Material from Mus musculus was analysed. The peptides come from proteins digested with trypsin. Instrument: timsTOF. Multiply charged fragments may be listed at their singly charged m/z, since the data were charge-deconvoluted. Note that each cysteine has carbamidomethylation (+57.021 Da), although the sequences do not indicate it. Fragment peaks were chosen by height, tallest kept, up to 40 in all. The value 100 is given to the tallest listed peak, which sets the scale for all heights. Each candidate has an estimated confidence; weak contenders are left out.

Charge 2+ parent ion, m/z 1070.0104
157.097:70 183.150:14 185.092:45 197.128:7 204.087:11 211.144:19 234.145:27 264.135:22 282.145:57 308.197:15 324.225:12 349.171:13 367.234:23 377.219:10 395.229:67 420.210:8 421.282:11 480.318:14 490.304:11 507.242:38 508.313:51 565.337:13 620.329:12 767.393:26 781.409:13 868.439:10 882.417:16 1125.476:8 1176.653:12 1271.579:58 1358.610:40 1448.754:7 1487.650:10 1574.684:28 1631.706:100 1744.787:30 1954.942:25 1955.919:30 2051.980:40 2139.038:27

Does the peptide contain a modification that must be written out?
Nope.

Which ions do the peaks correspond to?
y2 234.15, y3 349.17, y4 420.21, y5 507.24, y6 620.33, y7 767.39, y8 882.42, y11 1271.58, y12 1358.61, y13 1487.65, y14 1574.68, y15 1631.71, y16 1744.79, y18 1954.94, y19 2051.98, b2 185.09, b3 282.15, b4 395.23, b5 508.31, b6 565.34, b8 781.41, b9 868.44, b3-H2O 264.14, b4-H2O 377.22, b5-H2O 490.30, a2 157.10, a4 367.23, a5 480.32, internal PL-CO 183.15, internal PL 211.14, internal PPL 308.20, internal PPLL 421.28

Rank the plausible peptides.
1) SPPLLGSESPYEDFLSADSK (99%)

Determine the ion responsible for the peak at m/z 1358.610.
Peak at m/z 1358.610, assigned y12: the last 12 residues (SPYEDFLSADSK), charge 1+.

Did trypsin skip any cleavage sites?
No, none.